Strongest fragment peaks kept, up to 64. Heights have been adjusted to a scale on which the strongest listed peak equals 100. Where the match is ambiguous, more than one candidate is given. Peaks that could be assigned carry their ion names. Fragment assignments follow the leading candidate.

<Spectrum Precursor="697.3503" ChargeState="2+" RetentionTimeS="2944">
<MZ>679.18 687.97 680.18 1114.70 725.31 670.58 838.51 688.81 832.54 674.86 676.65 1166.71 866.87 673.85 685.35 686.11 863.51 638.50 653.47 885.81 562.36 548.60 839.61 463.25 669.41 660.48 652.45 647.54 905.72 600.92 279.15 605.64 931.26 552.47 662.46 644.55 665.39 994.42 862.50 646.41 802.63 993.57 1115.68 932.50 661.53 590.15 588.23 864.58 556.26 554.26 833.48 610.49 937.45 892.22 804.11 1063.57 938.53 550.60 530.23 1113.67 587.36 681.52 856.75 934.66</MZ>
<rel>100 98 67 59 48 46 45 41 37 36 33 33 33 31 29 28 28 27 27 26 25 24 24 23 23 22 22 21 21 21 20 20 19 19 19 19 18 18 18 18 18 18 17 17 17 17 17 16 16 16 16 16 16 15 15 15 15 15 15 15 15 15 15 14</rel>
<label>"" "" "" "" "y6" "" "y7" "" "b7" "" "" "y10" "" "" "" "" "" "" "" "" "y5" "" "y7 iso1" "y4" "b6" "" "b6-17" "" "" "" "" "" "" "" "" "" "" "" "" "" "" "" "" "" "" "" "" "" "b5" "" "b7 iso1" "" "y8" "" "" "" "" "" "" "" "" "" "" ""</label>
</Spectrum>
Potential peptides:
1. NLDNVIYVNDSK - almost certain
Elemental formula: C60H96N16O22 | Calculated mass: 1392.6885 Da | Mass error: -1.8 ppm | Intensity explained: 20% | Backbone bonds with an ion: 6 of 11 | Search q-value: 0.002 | Source protein: UDP-N-acetylmuramoylalanine--D-glutamate ligase (murD, Q182Y7) | Organism: Clostridioides difficile | Observed mass: 1392.686 Da

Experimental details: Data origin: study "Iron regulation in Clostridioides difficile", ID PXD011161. Organism: Clostridioides difficile 050-P50-2011. Sample conditions: material: cells (cytoplasmic proteome); genotype: wild type; treatment: low iron; dose: 0.2 µM iron; time: exponential growth phase; medium: Clostridium difficile minimal medium (CDMM). Proteolysis: trypsin. Instrument: LTQ Orbitrap Elite; fragmentation: CID. Expect fragment mass errors of up to 0.5 m/z.